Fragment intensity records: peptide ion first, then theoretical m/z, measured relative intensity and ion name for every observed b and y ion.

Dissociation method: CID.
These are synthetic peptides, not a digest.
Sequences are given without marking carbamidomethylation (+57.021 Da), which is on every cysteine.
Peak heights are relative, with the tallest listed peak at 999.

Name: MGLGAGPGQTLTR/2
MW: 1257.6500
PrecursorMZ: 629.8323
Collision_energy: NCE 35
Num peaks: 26
189.07 20 b2
276.17 60 y2
302.15 50 b3
359.17 50 b4
386.72 40 y7²⁺
389.25 50 y3
415.23 60 y8²⁺
430.21 170 b5
450.75 30 y9²⁺
479.26 160 y10²⁺
487.23 100 b6
490.30 140 y4
535.80 270 y11²⁺
564.31 100 y12²⁺
584.29 20 b7
618.36 30 y5
675.38 30 y6
769.37 50 b9
772.43 669 y7
829.45 999 y8
870.41 20 b10
900.49 190 y9
957.51 320 y10
983.50 40 b11
1084.55 40 b12
1127.62 20 y12

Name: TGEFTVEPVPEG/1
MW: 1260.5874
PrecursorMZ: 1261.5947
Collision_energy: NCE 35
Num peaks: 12
498.26 120 y5
536.24 10 b5
627.30 150 y6
635.30 40 b6
726.37 10 y7
764.35 130 b7
827.41 20 y8
861.40 40 b8
960.47 999 b9
974.48 30 y9
1057.52 10 b10
1186.56 190 b11

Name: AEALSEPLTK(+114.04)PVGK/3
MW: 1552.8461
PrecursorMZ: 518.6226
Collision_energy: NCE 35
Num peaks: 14
201.09 180 b2
272.12 70 b3
372.22 30 y6²⁺
385.21 40 b4
400.26 40 y4
472.24 10 b5
477.29 130 y8²⁺
577.81 20 b10²⁺
585.33 260 y10²⁺
601.28 20 b6
642.39 200 y5
677.39 999 y12²⁺
743.44 30 y6
953.58 10 y8

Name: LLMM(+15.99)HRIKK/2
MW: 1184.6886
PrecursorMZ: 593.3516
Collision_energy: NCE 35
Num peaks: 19
227.18 40 b2
272.70 30 y4²⁺
275.21 80 y2
358.22 30 b3
388.29 30 y3
399.71 30 b6²⁺
456.25 140 b7²⁺
480.27 210 y7²⁺
505.25 60 b4
520.30 999 b8²⁺
536.81 150 y8²⁺
544.39 180 y4
642.31 70 b5
681.45 100 y5
798.41 80 b6
828.49 70 y6
911.50 160 b7
959.53 70 y7
1039.59 130 b8

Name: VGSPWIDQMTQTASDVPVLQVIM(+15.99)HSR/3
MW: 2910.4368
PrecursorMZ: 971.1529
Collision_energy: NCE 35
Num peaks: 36
399.21 43 y3
500.27 43 y8²⁺
527.26 43 b5
546.25 64 y4
598.33 213 y10²⁺
640.35 149 b6
647.87 106 y11²⁺
659.33 85 y5
705.38 43 y12²⁺
748.90 85 y13²⁺
755.37 85 b7
758.40 64 y6
784.42 128 y14²⁺
834.94 191 y15²⁺
883.43 85 b8
886.46 128 y7
898.97 106 y16²⁺
949.49 510 y17²⁺
999.54 43 y8
1014.47 234 b9
1079.04 128 y19²⁺
1098.61 106 y9
1115.52 43 b10
1136.56 999 y20²⁺
1193.10 489 y21²⁺
1195.66 319 y10
1243.58 64 b11
1286.14 149 y22²⁺
1294.73 43 y11
1325.65 43 b24²⁺
1334.66 149 y23²⁺
1344.63 21 b12
1415.66 21 b13
1496.79 21 y13
1617.72 43 b15
1716.79 43 b16